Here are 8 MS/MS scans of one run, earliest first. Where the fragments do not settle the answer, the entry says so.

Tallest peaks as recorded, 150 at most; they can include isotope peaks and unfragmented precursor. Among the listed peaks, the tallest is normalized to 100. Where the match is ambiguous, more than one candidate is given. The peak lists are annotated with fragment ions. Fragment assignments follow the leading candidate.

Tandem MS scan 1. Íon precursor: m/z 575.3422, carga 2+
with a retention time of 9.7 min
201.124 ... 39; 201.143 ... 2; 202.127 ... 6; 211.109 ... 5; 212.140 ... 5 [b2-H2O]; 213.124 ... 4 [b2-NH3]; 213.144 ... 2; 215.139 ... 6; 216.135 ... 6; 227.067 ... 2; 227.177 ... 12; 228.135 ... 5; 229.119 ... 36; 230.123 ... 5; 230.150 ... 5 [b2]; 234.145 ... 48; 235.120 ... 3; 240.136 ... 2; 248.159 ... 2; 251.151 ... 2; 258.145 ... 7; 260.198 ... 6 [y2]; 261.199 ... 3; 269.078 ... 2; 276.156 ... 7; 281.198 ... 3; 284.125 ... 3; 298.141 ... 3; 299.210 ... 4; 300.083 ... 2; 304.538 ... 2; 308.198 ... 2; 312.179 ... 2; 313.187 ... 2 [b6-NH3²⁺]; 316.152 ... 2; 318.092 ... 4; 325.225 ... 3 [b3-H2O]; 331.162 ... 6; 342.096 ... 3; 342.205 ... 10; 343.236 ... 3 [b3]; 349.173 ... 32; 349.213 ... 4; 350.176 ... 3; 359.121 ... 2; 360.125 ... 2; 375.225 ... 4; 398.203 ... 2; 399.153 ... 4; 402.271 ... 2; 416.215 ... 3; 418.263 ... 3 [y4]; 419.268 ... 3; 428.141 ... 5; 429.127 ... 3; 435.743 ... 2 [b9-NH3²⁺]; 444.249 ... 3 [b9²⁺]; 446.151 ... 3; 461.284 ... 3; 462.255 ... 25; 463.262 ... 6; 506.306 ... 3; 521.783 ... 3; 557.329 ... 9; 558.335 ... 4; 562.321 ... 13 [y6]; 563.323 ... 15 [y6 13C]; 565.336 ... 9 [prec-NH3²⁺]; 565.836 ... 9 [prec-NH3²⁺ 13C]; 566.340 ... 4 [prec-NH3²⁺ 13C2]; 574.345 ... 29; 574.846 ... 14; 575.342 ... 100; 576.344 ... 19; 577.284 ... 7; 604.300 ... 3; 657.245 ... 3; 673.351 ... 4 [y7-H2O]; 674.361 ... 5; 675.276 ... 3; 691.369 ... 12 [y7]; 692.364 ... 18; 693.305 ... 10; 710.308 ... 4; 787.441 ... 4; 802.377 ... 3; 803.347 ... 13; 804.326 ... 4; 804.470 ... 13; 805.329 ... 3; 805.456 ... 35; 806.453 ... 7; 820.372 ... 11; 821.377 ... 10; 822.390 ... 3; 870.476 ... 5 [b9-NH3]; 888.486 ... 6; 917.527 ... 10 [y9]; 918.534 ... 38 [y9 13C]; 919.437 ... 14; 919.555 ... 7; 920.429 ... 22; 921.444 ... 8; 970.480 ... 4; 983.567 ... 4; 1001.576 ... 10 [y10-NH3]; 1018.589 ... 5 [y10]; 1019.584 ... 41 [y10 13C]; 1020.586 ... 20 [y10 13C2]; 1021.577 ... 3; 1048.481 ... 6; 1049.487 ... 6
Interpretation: KTIIEGSGTLK with an M+3 precursor
Est. probability: 0.70

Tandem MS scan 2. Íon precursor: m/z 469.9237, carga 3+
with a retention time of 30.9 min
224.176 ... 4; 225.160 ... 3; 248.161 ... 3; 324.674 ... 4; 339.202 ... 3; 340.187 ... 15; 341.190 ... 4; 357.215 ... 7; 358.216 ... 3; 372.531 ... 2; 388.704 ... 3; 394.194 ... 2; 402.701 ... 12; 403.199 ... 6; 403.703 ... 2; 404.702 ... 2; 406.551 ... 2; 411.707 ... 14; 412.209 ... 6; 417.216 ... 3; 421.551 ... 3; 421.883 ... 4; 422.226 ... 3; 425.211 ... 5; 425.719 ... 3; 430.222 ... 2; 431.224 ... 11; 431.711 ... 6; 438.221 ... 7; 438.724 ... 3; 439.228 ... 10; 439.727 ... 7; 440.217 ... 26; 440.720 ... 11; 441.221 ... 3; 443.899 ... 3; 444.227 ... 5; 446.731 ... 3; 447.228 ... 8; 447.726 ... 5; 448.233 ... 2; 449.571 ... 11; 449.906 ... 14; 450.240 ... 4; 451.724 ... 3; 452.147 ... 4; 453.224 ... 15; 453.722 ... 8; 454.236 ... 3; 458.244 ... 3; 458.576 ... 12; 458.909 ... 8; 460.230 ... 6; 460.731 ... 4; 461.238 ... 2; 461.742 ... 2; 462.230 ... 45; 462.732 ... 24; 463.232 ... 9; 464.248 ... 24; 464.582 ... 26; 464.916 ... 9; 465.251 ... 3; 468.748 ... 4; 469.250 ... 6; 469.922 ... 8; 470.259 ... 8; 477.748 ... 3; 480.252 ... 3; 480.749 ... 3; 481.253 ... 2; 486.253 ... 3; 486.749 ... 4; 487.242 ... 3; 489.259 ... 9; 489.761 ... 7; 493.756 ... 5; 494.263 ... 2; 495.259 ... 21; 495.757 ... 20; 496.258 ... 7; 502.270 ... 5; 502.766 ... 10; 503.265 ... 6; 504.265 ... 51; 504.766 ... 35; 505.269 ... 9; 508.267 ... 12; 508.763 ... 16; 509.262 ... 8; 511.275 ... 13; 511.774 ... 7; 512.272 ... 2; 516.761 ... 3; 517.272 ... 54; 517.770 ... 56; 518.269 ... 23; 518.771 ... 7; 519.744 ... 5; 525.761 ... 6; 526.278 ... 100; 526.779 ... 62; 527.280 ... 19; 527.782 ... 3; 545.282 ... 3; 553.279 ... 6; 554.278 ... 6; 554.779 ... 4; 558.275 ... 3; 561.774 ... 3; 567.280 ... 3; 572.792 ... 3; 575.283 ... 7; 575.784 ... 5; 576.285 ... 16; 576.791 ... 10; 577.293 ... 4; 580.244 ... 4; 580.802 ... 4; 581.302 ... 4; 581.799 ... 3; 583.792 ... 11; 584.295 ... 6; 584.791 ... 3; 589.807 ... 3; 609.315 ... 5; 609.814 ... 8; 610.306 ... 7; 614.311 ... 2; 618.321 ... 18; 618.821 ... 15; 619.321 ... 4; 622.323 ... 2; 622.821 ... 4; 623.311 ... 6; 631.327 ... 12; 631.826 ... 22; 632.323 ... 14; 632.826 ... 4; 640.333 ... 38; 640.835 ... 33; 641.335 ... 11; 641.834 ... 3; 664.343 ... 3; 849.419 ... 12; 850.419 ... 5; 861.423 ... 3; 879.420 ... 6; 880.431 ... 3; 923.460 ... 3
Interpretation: not identified

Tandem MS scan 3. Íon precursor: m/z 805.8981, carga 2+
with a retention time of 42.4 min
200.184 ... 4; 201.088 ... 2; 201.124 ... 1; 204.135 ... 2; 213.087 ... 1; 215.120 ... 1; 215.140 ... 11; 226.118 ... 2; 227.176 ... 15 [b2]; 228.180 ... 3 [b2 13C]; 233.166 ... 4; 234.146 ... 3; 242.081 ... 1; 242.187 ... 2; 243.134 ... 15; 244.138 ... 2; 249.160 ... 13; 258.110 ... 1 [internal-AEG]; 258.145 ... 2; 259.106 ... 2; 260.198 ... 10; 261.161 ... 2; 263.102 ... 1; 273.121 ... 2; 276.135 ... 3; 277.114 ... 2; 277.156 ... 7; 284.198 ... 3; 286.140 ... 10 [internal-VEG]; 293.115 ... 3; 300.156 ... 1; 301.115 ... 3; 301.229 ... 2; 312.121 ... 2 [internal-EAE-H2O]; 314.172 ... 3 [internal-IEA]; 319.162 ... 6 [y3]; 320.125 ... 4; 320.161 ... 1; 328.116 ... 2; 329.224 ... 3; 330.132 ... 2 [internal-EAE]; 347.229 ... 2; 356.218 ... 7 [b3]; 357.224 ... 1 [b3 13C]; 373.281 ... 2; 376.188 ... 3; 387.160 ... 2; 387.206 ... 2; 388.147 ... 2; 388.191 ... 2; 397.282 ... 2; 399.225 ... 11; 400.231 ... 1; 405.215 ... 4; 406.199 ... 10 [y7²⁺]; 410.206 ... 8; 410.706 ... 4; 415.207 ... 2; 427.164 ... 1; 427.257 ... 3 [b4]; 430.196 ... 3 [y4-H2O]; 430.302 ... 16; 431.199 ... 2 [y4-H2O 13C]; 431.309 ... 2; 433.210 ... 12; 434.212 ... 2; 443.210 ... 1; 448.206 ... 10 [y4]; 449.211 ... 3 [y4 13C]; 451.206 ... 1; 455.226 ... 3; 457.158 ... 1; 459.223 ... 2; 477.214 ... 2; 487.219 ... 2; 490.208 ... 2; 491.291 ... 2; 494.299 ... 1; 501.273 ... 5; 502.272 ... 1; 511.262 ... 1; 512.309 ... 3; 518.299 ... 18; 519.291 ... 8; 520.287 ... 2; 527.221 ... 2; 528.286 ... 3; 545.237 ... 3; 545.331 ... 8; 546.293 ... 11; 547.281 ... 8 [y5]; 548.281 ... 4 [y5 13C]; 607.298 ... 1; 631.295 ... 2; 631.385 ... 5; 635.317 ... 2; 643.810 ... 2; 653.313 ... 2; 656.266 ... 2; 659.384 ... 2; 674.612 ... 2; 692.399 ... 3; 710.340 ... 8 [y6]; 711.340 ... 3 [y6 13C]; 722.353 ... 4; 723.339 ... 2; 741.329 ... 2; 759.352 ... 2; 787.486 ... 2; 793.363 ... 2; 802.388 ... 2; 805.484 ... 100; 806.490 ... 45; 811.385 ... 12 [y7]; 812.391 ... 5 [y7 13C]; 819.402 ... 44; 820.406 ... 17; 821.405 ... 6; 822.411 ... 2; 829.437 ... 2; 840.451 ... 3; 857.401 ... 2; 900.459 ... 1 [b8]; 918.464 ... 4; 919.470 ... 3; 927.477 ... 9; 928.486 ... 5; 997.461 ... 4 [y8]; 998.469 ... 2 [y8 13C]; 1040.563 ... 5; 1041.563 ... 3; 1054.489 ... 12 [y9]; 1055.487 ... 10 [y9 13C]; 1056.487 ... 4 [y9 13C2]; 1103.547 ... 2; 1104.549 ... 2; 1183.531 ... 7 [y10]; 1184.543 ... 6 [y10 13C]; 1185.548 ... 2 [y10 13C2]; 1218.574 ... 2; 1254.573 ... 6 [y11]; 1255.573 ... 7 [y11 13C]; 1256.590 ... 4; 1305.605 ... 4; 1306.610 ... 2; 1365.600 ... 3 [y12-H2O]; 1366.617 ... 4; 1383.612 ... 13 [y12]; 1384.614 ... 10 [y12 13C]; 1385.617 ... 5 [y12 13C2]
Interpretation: IIEAEGWTYVEGDK with an M+1 precursor
Est. probability: 0.99
Modified residues: none | Matched intensity: 27%

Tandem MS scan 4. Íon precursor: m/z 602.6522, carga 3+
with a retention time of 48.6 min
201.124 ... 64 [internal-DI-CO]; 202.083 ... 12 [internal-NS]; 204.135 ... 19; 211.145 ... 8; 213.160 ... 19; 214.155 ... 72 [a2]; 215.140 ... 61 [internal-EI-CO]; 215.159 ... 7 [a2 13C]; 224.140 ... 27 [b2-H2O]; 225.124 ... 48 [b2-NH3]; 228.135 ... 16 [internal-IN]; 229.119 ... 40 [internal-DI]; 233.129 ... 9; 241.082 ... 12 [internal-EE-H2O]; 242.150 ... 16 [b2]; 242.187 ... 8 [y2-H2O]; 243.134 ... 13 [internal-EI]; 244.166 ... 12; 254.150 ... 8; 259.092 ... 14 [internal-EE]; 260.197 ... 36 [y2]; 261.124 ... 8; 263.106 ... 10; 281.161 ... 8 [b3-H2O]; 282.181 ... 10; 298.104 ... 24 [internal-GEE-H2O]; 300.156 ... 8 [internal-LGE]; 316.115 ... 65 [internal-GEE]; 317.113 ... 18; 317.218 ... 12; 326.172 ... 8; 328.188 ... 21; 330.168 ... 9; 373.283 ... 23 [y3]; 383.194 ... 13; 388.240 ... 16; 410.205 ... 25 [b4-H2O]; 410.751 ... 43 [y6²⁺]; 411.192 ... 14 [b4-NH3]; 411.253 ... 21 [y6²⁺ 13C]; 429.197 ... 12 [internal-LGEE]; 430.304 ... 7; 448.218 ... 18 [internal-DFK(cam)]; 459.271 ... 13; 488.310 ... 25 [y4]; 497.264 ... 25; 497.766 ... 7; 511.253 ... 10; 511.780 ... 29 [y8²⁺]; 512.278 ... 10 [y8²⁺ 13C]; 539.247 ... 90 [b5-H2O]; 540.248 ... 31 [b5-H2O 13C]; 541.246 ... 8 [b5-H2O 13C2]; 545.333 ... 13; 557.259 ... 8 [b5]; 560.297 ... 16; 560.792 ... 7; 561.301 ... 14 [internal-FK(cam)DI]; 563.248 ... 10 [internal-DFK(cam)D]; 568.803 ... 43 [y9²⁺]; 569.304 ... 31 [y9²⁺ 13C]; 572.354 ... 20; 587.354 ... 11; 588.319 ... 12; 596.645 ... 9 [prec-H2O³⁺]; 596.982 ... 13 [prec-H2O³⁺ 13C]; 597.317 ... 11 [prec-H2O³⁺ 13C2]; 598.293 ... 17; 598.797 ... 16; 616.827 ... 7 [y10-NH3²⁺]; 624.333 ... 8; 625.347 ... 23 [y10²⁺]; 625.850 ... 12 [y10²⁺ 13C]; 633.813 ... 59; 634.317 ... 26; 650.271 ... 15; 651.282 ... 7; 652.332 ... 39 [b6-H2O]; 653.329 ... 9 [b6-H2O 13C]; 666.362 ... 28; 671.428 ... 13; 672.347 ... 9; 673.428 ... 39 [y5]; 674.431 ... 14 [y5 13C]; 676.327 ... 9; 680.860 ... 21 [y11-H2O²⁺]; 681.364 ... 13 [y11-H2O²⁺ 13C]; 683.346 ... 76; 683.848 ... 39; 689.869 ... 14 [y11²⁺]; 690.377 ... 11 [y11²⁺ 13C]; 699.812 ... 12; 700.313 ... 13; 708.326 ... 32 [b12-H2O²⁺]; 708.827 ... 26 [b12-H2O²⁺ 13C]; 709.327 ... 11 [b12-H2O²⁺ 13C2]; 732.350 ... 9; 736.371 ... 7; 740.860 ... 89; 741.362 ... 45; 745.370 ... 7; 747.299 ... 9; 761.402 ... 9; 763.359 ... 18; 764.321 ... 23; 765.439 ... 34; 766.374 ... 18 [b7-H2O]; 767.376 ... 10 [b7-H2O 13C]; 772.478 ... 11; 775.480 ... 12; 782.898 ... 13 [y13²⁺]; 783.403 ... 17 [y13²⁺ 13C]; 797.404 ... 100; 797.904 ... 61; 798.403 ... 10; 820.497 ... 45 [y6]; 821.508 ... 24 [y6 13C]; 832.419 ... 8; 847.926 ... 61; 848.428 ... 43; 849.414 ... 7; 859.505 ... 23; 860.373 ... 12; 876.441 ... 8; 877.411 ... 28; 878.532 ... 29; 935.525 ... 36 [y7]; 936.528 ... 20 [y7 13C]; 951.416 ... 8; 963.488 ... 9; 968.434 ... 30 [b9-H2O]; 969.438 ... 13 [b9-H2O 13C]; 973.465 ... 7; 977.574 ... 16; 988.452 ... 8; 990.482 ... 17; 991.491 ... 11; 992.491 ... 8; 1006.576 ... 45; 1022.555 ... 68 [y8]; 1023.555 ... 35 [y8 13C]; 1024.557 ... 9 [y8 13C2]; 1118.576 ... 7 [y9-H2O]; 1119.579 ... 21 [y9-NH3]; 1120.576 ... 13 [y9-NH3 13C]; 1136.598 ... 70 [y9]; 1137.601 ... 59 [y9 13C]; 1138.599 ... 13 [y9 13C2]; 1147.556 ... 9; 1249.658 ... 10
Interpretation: QLGEEINSDFK(cam)DILK
Est. probability: 0.55
Next best: QLGEEINSDFKD(cam)ILK, probability 0.15
Same sequence; the site is what is uncertain.

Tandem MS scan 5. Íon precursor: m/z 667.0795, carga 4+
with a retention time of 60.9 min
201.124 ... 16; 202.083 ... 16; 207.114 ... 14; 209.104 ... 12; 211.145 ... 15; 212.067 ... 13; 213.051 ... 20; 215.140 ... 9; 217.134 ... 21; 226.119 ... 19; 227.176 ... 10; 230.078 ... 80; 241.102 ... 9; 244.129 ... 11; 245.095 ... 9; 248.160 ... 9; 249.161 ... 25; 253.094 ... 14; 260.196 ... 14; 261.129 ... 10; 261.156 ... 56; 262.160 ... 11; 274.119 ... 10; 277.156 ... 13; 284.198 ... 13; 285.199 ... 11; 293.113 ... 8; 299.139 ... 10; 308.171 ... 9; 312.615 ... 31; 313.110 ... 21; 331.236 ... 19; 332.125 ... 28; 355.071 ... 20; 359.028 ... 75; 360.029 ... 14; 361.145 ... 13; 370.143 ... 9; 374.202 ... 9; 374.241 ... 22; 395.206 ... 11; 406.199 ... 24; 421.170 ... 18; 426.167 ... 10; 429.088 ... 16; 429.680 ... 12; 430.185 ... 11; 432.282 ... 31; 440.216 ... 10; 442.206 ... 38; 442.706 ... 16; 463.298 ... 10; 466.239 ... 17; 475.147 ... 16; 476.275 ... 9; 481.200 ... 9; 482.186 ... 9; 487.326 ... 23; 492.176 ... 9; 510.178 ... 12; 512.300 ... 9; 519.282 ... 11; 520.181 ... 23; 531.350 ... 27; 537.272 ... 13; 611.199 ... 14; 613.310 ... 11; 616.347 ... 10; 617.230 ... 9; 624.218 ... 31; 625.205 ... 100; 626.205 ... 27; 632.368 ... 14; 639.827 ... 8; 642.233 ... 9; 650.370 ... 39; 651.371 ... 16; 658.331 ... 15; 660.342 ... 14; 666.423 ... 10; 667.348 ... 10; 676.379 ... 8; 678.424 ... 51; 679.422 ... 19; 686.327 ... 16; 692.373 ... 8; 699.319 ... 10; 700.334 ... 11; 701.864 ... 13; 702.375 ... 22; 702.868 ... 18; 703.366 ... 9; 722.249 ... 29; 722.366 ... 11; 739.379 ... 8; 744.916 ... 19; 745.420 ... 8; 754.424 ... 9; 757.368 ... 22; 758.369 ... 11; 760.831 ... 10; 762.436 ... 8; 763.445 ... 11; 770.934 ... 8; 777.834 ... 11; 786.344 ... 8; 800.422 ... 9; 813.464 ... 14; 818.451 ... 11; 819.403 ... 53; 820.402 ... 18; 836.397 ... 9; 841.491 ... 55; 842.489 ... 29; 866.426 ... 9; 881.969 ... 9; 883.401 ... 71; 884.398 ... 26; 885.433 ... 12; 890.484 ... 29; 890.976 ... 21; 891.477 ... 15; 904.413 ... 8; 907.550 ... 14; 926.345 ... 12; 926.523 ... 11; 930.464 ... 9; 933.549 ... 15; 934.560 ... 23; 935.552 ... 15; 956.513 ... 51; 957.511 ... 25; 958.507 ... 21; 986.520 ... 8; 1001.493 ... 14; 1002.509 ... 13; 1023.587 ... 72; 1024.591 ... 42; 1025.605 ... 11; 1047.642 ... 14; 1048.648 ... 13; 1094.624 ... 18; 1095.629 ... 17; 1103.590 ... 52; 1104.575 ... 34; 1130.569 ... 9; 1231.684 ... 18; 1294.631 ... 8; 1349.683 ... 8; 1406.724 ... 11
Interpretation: not identified

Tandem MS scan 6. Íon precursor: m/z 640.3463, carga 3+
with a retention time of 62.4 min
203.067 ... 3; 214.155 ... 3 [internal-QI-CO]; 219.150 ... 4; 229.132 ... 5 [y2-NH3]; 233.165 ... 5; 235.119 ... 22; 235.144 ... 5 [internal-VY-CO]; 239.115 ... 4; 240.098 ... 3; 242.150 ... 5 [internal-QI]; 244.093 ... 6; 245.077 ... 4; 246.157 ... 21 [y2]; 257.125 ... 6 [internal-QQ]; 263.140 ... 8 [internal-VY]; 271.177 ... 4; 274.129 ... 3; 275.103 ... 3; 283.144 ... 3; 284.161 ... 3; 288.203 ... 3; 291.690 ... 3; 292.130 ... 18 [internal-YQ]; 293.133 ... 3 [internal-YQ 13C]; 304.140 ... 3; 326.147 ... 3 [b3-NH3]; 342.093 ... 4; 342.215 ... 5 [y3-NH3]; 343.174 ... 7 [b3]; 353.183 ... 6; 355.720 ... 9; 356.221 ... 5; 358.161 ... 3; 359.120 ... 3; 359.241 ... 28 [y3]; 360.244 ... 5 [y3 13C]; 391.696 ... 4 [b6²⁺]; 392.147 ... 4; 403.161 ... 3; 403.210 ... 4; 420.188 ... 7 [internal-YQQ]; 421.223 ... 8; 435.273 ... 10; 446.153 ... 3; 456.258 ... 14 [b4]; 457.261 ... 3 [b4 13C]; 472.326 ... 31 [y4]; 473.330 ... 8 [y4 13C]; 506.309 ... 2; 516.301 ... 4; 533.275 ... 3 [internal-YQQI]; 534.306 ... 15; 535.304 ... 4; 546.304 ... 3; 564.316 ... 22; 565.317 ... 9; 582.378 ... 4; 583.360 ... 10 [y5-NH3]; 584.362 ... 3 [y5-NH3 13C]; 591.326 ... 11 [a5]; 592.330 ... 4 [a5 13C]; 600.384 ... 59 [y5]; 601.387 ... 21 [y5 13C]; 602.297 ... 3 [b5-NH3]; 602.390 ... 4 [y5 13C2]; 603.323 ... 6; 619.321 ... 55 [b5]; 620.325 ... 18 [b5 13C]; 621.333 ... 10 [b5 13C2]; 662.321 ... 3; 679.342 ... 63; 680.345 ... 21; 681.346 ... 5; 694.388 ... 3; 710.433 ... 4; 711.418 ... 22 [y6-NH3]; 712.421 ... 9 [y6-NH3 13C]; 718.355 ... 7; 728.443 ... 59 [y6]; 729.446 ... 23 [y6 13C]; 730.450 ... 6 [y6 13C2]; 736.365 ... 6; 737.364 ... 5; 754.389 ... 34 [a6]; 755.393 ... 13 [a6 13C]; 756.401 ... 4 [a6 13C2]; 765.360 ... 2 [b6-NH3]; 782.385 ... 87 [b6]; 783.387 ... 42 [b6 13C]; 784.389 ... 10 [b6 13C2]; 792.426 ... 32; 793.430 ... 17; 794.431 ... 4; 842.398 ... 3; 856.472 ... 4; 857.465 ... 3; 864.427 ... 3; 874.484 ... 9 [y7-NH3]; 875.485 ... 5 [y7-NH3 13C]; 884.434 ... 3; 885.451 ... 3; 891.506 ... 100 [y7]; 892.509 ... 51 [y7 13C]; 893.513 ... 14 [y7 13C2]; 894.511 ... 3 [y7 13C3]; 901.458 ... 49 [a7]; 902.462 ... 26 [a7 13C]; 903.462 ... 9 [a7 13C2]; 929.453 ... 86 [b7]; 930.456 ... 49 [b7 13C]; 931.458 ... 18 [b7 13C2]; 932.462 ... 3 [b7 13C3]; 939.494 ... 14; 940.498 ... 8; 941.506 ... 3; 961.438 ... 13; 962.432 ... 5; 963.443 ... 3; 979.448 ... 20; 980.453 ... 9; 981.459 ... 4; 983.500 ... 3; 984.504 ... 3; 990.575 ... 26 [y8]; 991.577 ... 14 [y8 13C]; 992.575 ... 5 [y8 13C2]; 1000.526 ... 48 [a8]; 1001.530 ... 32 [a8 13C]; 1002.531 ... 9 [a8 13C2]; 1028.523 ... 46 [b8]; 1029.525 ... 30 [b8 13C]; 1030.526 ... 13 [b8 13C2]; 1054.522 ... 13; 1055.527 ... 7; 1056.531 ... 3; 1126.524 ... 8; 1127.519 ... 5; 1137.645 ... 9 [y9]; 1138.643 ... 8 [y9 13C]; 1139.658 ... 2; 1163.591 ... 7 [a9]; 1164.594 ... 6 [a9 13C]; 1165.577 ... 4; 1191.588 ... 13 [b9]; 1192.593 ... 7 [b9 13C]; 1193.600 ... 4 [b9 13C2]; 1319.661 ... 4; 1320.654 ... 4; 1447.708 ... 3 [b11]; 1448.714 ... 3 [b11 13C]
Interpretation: RGEIYYFVYQQILAR
Est. probability: 0.75

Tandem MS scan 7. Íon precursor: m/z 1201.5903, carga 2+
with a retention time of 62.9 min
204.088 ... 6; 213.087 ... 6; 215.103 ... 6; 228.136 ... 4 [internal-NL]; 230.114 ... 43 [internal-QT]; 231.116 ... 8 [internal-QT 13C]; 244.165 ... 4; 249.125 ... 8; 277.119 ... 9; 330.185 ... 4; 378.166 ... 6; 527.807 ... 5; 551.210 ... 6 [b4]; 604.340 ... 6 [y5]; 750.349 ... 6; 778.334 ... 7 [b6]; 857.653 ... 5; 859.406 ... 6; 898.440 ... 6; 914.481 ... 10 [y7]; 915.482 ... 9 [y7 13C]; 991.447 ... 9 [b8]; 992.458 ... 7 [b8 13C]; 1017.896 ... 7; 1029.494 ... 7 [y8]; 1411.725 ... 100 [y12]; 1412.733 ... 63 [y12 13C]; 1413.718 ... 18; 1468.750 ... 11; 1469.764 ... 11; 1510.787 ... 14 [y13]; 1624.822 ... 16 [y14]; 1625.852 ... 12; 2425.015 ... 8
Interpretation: (cam)-NSYENLNVPTALDFYQTSLR
Est. probability: 0.25
Next best: NSYE(cam)NLNVPTALDFYQTSLR, probability 0.15
Same sequence; the site is what is uncertain.

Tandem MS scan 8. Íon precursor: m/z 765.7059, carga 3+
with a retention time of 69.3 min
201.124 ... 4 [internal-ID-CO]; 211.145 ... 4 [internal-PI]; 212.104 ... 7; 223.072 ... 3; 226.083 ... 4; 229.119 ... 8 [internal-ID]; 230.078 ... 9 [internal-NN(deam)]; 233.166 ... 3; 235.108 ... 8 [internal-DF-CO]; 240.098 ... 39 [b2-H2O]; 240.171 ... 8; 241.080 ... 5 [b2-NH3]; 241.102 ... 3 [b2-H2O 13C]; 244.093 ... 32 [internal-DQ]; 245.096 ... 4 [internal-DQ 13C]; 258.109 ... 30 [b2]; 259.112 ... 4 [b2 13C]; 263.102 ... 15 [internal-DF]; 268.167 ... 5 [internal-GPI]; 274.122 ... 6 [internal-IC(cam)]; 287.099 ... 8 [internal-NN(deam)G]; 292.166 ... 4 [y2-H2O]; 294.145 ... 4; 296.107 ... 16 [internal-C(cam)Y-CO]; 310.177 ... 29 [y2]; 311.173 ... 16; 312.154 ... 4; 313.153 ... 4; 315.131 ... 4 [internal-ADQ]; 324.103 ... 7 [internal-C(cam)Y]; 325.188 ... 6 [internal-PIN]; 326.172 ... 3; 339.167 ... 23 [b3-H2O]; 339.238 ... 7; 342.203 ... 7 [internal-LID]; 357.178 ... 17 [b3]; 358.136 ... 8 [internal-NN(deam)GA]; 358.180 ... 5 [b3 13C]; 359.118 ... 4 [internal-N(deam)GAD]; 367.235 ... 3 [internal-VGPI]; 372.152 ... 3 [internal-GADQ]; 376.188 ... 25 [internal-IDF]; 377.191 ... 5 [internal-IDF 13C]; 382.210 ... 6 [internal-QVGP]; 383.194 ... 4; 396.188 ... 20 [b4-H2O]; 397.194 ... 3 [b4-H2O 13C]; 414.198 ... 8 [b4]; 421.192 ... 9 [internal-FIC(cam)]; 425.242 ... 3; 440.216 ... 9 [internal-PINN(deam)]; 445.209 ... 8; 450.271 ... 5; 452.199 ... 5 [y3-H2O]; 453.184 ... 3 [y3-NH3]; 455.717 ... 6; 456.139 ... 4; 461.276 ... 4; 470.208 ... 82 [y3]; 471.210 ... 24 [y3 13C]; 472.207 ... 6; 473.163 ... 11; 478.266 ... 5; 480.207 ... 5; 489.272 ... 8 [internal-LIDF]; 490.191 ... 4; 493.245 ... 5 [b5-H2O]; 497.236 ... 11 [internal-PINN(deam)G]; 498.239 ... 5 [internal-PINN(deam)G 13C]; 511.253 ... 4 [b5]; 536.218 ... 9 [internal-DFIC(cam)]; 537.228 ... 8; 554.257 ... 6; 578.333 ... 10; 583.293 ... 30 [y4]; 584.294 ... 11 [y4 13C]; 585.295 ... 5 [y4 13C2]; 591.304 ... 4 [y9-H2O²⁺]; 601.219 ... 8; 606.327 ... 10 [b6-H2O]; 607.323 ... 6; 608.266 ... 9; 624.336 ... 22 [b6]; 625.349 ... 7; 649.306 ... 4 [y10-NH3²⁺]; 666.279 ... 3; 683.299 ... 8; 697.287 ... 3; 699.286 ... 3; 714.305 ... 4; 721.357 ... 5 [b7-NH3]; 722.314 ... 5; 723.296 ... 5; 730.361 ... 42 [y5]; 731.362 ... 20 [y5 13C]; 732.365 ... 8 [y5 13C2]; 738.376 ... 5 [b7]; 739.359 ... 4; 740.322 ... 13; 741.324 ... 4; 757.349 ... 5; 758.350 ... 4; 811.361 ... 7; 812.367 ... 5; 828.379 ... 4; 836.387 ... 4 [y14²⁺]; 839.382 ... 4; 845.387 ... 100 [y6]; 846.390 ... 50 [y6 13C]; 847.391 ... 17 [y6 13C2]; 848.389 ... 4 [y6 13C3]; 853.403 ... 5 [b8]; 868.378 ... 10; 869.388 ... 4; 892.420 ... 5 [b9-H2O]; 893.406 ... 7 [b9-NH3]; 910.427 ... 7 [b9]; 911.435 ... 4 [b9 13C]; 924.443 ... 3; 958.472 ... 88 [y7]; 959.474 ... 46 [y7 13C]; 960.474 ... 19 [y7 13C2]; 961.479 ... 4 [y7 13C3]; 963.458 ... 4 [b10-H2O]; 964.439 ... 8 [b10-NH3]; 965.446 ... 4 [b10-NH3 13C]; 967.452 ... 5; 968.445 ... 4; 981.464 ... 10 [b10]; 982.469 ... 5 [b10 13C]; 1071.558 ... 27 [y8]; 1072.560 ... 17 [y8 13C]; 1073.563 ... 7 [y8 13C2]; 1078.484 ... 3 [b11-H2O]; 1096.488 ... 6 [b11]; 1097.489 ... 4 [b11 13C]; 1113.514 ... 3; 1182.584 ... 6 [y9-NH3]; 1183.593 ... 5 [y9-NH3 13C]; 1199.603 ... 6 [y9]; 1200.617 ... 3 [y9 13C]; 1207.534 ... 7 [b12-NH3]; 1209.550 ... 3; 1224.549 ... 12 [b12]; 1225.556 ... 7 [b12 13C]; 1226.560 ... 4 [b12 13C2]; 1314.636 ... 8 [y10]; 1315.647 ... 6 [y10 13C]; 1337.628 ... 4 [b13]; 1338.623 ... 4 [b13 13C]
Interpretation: EQVGPINN(deam)GADQLIDFIC(cam)YK
Est. probability: 0.65
Next best: EQVGPIN(deam)NGADQLIDFIC(cam)YK, probability 0.35
Same sequence; the site is what is uncertain.

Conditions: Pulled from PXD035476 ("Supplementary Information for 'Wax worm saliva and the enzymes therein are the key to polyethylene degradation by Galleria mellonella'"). Source organism: Galleria mellonella. Conditions of this sample: material: saliva; time: larva; medium: beeswax. enzyme=trypsin. Instrument: Q Exactive HF.